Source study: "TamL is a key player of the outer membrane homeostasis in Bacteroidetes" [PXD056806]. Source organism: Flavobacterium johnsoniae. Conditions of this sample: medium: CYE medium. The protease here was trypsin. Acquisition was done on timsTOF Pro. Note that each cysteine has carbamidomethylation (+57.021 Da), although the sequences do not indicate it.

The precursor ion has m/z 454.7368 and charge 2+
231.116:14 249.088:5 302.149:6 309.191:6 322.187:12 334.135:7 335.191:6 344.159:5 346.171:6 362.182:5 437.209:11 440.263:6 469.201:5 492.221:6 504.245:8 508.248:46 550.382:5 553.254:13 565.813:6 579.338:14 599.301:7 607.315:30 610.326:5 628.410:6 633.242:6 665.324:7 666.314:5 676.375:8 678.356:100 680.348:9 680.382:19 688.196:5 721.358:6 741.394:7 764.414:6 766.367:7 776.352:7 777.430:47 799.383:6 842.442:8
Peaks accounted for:
b2: 231.116
b3: 302.149
y3-NH3: 344.159
y4: 508.248
y5: 607.315
y6: 678.356
y7: 777.430
First choice: MVAVFGER
Certainty: 99%
Not ruled out: n/a
Modifications: none; Molecular formula: C40H65N11O11S; Error: +0.5 ppm; Bonds covered: 4 of 7; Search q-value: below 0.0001; Order not fixed by the main ion series: F5-R8